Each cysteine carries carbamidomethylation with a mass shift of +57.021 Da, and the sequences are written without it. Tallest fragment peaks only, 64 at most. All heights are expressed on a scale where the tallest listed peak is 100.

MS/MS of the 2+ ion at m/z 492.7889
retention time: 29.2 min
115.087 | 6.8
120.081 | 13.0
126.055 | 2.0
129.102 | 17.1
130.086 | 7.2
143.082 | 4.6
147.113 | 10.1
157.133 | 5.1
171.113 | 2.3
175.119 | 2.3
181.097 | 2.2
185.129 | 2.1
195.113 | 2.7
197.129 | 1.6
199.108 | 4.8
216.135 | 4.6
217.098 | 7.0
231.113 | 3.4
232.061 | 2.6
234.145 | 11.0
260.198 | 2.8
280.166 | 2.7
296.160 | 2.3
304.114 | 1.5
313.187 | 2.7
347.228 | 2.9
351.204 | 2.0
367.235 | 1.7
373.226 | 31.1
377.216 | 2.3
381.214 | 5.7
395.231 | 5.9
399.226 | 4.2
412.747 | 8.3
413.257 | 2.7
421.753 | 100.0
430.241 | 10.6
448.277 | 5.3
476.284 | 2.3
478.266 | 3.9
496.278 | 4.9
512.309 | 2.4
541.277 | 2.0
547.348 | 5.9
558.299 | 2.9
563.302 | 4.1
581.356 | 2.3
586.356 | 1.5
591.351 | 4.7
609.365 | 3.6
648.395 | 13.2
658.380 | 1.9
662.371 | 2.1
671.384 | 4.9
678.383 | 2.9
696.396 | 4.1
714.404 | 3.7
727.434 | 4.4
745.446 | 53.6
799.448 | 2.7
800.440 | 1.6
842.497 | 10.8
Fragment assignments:
147.113 y1+
234.145 y2+
347.228 y3+
448.277 y4+
547.348 y5+
648.395 y6+
745.446 y7+
373.226 y7++
842.497 y8+
421.753 y8++
143.082 b2+
129.102 y1-H2O+
130.086 y1-NH3+
216.135 y2-H2O+
727.434 y7-H2O+
412.747 y8-H2O++
115.087 a2+
171.113 int(PT-CO)
181.097 int(PT-H2O)
195.113 int(PP)
199.108 int(PT)
296.160 int(PPT)
395.231 int(PPTV)
399.226 int(PTVT)
496.278 int(PPTVT)
512.309 int(PTVTI)
609.365 int(PPTVTI)
Sequence: AAPPTVTISK
Probability: 99%
Elemental formula: C44H77N11O14 | Protein: Gamma-aminobutyric acid receptor subunit alpha-6 (GABRA6, Q16445) | Residues the ladder does not order: none

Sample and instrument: Derived from Homo sapiens. The peptide ions were fragmented by HCD.